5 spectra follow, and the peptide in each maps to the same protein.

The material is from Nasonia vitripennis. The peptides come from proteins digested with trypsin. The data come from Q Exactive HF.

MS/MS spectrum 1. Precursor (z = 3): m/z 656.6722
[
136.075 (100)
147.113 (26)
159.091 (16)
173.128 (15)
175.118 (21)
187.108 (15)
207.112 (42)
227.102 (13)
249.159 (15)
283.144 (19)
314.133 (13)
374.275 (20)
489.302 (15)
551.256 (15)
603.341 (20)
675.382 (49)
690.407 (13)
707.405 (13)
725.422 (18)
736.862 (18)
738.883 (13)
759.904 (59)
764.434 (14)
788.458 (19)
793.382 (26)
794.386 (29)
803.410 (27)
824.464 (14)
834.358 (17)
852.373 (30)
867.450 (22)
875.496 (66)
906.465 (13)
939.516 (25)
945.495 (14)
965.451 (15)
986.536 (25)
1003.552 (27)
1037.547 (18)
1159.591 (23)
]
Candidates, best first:
* AYKEDASSLQSLWDKVK [0.99]
Fragment assignments:
[
136.075 (100) imm Y
147.113 (26) y1
159.091 (16) imm W
173.128 (15) unknown
175.118 (21) unknown
187.108 (15) unknown
207.112 (42) a2
227.102 (13) unknown
249.159 (15) unknown
283.144 (19) unknown
314.133 (13) unknown
374.275 (20) y3
489.302 (15) y4
551.256 (15) unknown
603.341 (20) unknown
675.382 (49) y5
690.407 (13) unknown
707.405 (13) unknown
725.422 (18) unknown
736.862 (18) unknown
738.883 (13) y13^2+
759.904 (59) unknown
764.434 (14) unknown
788.458 (19) y6
793.382 (26) unknown
794.386 (29) unknown
803.410 (27) y14^2+
824.464 (14) unknown
834.358 (17) b8-H2O
852.373 (30) b8
867.450 (22) y15^2+
875.496 (66) y7
906.465 (13) unknown
939.516 (25) unknown
945.495 (14) unknown
965.451 (15) b9
986.536 (25) y8-NH3
1003.552 (27) y8
1037.547 (18) unknown
1159.591 (23) unknown
]

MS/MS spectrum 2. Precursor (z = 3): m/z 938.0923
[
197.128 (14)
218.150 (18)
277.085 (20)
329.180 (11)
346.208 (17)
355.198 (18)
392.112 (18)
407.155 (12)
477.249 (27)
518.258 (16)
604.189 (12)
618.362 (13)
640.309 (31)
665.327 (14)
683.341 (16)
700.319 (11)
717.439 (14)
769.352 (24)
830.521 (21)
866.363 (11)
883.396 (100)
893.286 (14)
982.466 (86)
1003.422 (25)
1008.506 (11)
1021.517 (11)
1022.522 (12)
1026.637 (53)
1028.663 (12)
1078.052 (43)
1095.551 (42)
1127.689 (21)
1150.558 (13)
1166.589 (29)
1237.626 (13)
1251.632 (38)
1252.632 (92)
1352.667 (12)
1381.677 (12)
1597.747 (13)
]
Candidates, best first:
* GITTYFSANC[Carbamidomethyl]TEDDAALVNEYMQAK [0.90]
Fragment assignments:
[
197.128 (14) unknown
218.150 (18) y2
277.085 (20) unknown
329.180 (11) y3-NH3
346.208 (17) y3
355.198 (18) b4-H2O
392.112 (18) unknown
407.155 (12) int NEY
477.249 (27) y4
518.258 (16) b5-H2O
604.189 (12) unknown
618.362 (13) unknown
640.309 (31) y5
665.327 (14) b6-H2O
683.341 (16) b6
700.319 (11) unknown
717.439 (14) unknown
769.352 (24) y6
830.521 (21) unknown
866.363 (11) unknown
883.396 (100) y7
893.286 (14) unknown
982.466 (86) y8
1003.422 (25) unknown
1008.506 (11) unknown
1021.517 (11) unknown
1022.522 (12) unknown
1026.637 (53) unknown
1028.663 (12) unknown
1078.052 (43) unknown
1095.551 (42) y9
1127.689 (21) unknown
1150.558 (13) unknown
1166.589 (29) y10
1237.626 (13) y11
1251.632 (38) unknown
1252.632 (92) unknown
1352.667 (12) unknown
1381.677 (12) unknown
1597.747 (13) unknown
]

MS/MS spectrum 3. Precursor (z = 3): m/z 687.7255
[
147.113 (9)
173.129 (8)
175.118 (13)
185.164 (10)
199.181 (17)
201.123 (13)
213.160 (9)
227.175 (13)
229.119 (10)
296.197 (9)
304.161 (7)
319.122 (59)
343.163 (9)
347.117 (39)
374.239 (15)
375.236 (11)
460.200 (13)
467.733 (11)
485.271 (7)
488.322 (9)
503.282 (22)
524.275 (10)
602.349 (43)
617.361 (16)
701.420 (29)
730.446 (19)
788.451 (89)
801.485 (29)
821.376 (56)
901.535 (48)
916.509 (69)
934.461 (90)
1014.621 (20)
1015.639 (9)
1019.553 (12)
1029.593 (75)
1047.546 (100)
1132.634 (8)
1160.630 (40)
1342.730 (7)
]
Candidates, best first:
* ITRGDYDLLLLSVVENLK [0.99]
Fragment assignments:
[
147.113 (9) y1
173.129 (8) int LS-CO
175.118 (13) unknown
185.164 (10) unknown
199.181 (17) int LL-CO
201.123 (13) int LS
213.160 (9) unknown
227.175 (13) int LL
229.119 (10) int DL
296.197 (9) unknown
304.161 (7) unknown
319.122 (59) unknown
343.163 (9) int VEN
347.117 (39) unknown
374.239 (15) y3
375.236 (11) unknown
460.200 (13) unknown
467.733 (11) b8^2+
485.271 (7) y4-H2O
488.322 (9) unknown
503.282 (22) y4
524.275 (10) b9^2+
602.349 (43) y5
617.361 (16) unknown
701.420 (29) y6
730.446 (19) unknown
788.451 (89) y7
801.485 (29) unknown
821.376 (56) b7
901.535 (48) y8
916.509 (69) unknown
934.461 (90) b8
1014.621 (20) y9
1015.639 (9) unknown
1019.553 (12) a9
1029.593 (75) unknown
1047.546 (100) b9
1132.634 (8) a10
1160.630 (40) b10
1342.730 (7) b12-H2O
]

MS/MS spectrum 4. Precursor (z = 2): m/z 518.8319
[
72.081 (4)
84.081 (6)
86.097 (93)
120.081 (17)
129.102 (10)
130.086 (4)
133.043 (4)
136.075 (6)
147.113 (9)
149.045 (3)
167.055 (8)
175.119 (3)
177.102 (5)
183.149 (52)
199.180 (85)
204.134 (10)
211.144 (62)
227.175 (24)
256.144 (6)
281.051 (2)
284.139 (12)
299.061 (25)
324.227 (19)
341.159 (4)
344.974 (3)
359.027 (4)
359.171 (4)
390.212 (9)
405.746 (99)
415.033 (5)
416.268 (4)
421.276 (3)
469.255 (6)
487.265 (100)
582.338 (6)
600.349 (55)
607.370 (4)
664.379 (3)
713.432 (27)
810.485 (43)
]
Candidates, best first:
* LLPLLPWGK [0.99]
Fragment assignments:
[
72.081 (4) unknown
84.081 (6) imm K-NH3
86.097 (93) imm L/I
120.081 (17) unknown
129.102 (10) y1-H2O
130.086 (4) y1-NH3
133.043 (4) unknown
136.075 (6) unknown
147.113 (9) y1
149.045 (3) unknown
167.055 (8) unknown
175.119 (3) unknown
177.102 (5) unknown
183.149 (52) int LP-CO
199.180 (85) a2
204.134 (10) y2
211.144 (62) int LP
227.175 (24) b2
256.144 (6) int PW-CO
281.051 (2) unknown
284.139 (12) int PW
299.061 (25) unknown
324.227 (19) b3
341.159 (4) int PWG
344.974 (3) unknown
359.027 (4) unknown
359.171 (4) unknown
390.212 (9) y3
405.746 (99) y7^2+
415.033 (5) unknown
416.268 (4) unknown
421.276 (3) unknown
469.255 (6) y4-H2O
487.265 (100) y4
582.338 (6) unknown
600.349 (55) y5
607.370 (4) unknown
664.379 (3) int PLLPWG
713.432 (27) y6
810.485 (43) y7
]

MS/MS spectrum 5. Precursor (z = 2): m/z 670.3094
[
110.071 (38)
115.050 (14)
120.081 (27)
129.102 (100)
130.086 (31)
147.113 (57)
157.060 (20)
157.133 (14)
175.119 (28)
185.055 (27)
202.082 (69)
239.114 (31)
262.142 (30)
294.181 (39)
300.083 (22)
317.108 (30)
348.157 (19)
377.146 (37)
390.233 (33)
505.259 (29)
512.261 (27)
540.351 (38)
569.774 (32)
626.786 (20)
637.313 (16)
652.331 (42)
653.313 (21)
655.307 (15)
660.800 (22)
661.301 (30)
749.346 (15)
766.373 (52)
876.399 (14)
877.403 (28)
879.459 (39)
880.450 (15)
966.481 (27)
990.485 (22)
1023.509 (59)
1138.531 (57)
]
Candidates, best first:
* SNDGSLNFDKDK [0.99]
Fragment assignments:
[
110.071 (38) unknown
115.050 (14) unknown
120.081 (27) imm F
129.102 (100) y1-H2O
130.086 (31) y1-NH3
147.113 (57) y1
157.060 (20) unknown
157.133 (14) unknown
175.119 (28) unknown
185.055 (27) b2-NH3
202.082 (69) b2
239.114 (31) unknown
262.142 (30) y2
294.181 (39) unknown
300.083 (22) b3-NH3
317.108 (30) b3
348.157 (19) unknown
377.146 (37) int NFD
390.233 (33) y3
505.259 (29) y4
512.261 (27) y9^2+
540.351 (38) unknown
569.774 (32) y10^2+
626.786 (20) y11^2+
637.313 (16) unknown
652.331 (42) y5
653.313 (21) unknown
655.307 (15) unknown
660.800 (22) unknown
661.301 (30) prec-H2O^2+
749.346 (15) y6-NH3
766.373 (52) y6
876.399 (14) unknown
877.403 (28) unknown
879.459 (39) y7
880.450 (15) unknown
966.481 (27) y8
990.485 (22) unknown
1023.509 (59) y9
1138.531 (57) y10
]

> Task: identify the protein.
Dipeptidyl peptidase 3 (100117644, A0A7M7H393).

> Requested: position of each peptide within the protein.
AYKEDASSLQSLWDKVK (188-204), GITTYFSANCTEDDAALVNEYMQAK (223-247), ITRGDYDLLLLSVVENLK (299-316), LLPLLPWGK (406-414), SNDGSLNFDKDK (515-526).

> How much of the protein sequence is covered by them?
They cover 81 of 781 residues (10%).